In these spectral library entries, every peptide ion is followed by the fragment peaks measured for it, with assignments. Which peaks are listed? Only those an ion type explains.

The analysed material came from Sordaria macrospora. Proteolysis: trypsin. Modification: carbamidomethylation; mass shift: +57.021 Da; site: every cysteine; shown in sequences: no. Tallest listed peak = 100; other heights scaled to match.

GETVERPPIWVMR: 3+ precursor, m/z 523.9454
112.087	3	immonium R-NH3
157.108	2	y1-H2O
158.092	2	y1-NH3
159.076	35	a2
159.092	12	immonium W
173.129	20	internal-TV-CO
175.119	15	y1
183.113	3	internal-TV-H2O
187.071	32	b2
201.123	7	internal-TV
270.108	11	b3-H2O
286.151	8	internal-ER
288.118	7	b3
289.133	7	y2-NH3
306.158	6	y2
369.178	3	b4-H2O
385.216	4	internal-VER
405.227	15	y3
449.751	6	y7²⁺
486.268	6	internal-TVER
527.803	13	y8²⁺
591.307	40	y4
592.323	47	y9²⁺
683.373	3	y11-H2O²⁺
704.391	5	y5
747.897	2	y12-H2O²⁺
801.444	9	y6
898.495	59	y7
951.520	2	a9
961.512	2	b9-H2O
979.517	4	b9
1166.604	4	y9-NH3
1282.709	48	y10
1383.755	100	y11
Match confidence: almost certain, 99%

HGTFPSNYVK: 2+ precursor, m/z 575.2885
84.081	14	immonium K-NH3
87.056	5	immonium N
110.072	100	immonium H
129.102	24	y1-H2O
130.086	18	y1-NH3
136.076	66	immonium Y
147.113	31	y1
167.093	6	a2
195.088	58	b2
246.180	16	y2
270.631	2	b5²⁺
296.135	11	b3
299.135	5	internal-PSN
362.164	2	b7-H2O²⁺
409.244	6	y3
425.194	6	b4-H2O
443.205	20	b4
462.197	9	internal-PSNY
523.286	2	y4
561.263	5	internal-PSNYV
566.282	14	precursor-H2O²⁺
609.276	7	b6-H2O
610.322	2	y5
627.288	5	b6
707.373	29	y6
723.320	15	b7-H2O
724.299	3	b7-NH3
741.330	46	b7
854.437	11	y7
876.405	11	a8
886.391	9	b8-H2O
904.395	27	b8
937.479	3	y8-H2O
955.488	13	y8
975.462	3	a9
985.450	3	b9-H2O
994.500	2	y9-H2O
1003.454	8	b9
1012.507	30	y9
Match confidence: almost certain, 99%

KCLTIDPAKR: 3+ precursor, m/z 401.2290
84.080	18	immonium K-NH3
86.097	25	immonium L/I
88.040	6	immonium D
133.043	1	immonium C(cam)
141.102	3	internal-PA-CO
169.097	2	internal-PA
175.119	11	y1
187.144	3	internal-LT-CO
215.140	2	internal-LT
246.127	8	internal-CL-CO
272.107	3	b2-NH3
274.120	3	internal-CL
293.669	1	y5²⁺
303.214	6	y2
357.157	1	internal-CLT-H2O
374.252	20	y3
375.170	5	internal-CLT
385.190	2	b3-NH3
454.278	4	y4-NH3
471.304	100	y4
485.254	10	b4-H2O
486.238	3	b4-NH3
503.265	14	b4
537.292	2	y9²⁺
568.323	2	y5-H2O
586.332	7	y5
588.352	1	a5
598.339	2	b5-H2O
616.347	4	b5
699.409	3	y6
714.349	2	b6-NH3
731.376	8	b6
800.465	7	y7
Match confidence: almost certain, 99%